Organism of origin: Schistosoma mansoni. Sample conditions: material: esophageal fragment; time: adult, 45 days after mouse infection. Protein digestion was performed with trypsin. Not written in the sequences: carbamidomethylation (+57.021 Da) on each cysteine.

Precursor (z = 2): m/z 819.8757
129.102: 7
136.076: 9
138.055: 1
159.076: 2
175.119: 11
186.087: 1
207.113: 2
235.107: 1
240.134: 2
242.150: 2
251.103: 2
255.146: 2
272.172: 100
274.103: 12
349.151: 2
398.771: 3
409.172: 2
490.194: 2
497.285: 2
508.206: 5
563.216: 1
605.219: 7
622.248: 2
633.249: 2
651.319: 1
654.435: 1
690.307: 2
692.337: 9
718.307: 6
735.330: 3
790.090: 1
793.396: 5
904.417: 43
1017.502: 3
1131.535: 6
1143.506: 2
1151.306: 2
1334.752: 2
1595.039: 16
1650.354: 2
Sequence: TGDYANIPDAYADPR 0.99
Modified residues: none
Calculated monoisotopic mass: 1637.7322 Da
Precursor mass error: +2.9 ppm
Intensity explained: 80%
Bond coverage: 8 of 14
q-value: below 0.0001
Assigned peaks:
175.119	y1
272.172	y2
692.337	y6
904.417	y8
1017.502	y9
1131.535	y10
159.076	b2
274.103	b3
508.206	b5
622.248	b6
735.330	b7
255.146	y2-NH3
490.194	b5-H2O
605.219	b6-NH3
718.307	b7-NH3
186.087	AN internal
207.113	YA-CO internal
235.107	YA internal
349.151	YAN internal
633.249	PDAYAD internal
136.076	immonium Y